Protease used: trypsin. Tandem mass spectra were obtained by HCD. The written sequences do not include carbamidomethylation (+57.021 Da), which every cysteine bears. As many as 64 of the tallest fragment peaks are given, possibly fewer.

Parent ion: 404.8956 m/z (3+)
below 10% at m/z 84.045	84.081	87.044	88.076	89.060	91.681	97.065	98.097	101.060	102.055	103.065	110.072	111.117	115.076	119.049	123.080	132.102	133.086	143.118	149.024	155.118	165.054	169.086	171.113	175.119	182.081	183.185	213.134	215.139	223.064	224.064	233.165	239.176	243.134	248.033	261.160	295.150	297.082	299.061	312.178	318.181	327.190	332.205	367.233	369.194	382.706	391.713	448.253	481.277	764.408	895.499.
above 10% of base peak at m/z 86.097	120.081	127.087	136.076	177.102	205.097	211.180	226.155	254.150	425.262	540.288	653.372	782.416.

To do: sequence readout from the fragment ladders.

With a charge of 3+, the precursor at m/z 404.8956 amounts to 1211.665 Da as a neutral molecule.

Stepping through the y ions from the C-terminus, beginning from water plus a proton (19.018):
y1 175.119: +156.101 = R
y2 312.178: +137.059 = H
y3 425.262: +113.084 = L/I
y4 540.288: +115.026 = D
y5 653.372: +113.084 = L/I
y6 782.416: +129.044 = E
y7 895.499: +113.083 = L/I
Remainder from the last y ion to MH+: 317.17 = a gap, not read here

Reading the b ions from the N-terminus, with a proton (1.007) as the start:
b2 171.113: +170.106 = a mass that would fit A + V, or G + L/I
b3 318.181: +147.068 = F

The steps fix (170.106 Da)FLELDLHR, where a mass stands for residues that they leave open. Read L as L or I.

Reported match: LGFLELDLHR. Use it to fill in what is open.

LG weighs 170.106, for the gap of 170.106.
The whole peptide comes to 1211.666 Da, against 1211.665 measured.

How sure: 0.99
Peaks accounted for: 175.12: y1; 312.18: y2; 425.26: y3; 213.13: y3++; 540.29: y4; 653.37: y5; 327.19: y5++; 782.42: y6; 391.71: y6++; 895.50: y7; 448.25: y7++; 171.11: b2; 318.18: b3; 295.15: y2-NH3; 764.41: y6-H2O; 382.71: y6-H2O++; 143.12: a2; 177.10: int. GF-CO; 205.10: int. GF; 215.14: int. LE-CO; 233.17: int. FL-CO; 243.13: int. LE; 261.16: int. FL; 84.05: imm E-H2O; 86.10: imm L/I; 102.06: imm E; 110.07: imm H; 120.08: imm F